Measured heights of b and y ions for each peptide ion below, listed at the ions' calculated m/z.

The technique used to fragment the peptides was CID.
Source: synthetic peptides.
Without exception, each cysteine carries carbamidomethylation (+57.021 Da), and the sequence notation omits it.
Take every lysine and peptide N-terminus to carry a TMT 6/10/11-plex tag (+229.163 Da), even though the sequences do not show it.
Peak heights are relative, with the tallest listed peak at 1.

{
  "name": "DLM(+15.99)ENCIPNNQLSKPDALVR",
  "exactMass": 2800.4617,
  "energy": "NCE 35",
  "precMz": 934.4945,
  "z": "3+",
  "mz_values": [345.197, 458.281, 670.388, 840.983, 897.525, 1008.433, 1034.562, 1066.548, 1114.678, 1121.517, 1172.601, 1227.762, 1229.143, 1314.182, 1680.959],
  "intensity_values": [0.15, 0.77, 0.38, 1.00, 0.08, 0.15, 0.38, 0.23, 0.15, 0.31, 0.85, 0.08, 0.08, 0.08, 0.15],
  "annotation": ["b1", "b2", "y6", "y13 2+", "y14 2+", "b6", "y16 2+", "b14 2+", "y8", "b7", "y18 2+", "y9", "y19 2+", "b19 2+", "y13"]
}

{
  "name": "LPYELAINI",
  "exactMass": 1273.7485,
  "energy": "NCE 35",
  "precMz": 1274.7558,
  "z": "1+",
  "mz_values": [603.370, 732.413, 845.497, 916.534, 932.509, 1029.618, 1143.661],
  "intensity_values": [0.06, 0.36, 0.44, 1.00, 0.13, 0.97, 0.48],
  "annotation": ["b3", "b4", "b5", "b6", "y8", "b7", "b8"]
}

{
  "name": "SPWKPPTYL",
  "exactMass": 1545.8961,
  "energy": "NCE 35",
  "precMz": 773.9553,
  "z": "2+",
  "mz_values": [295.165, 317.202, 479.300, 493.266, 527.826, 590.318, 600.334, 615.858, 626.876, 708.408, 947.576, 957.592, 1133.656, 1230.708],
  "intensity_values": [0.01, 0.25, 0.32, 0.04, 0.04, 1.00, 0.07, 0.12, 0.42, 0.49, 0.12, 0.81, 0.02, 0.43],
  "annotation": ["y2", "b1", "b4 2+", "y4", "b5 2+", "y5", "b3", "y8 2+", "b7 2+", "b8 2+", "y6", "b4", "y7", "y8"]
}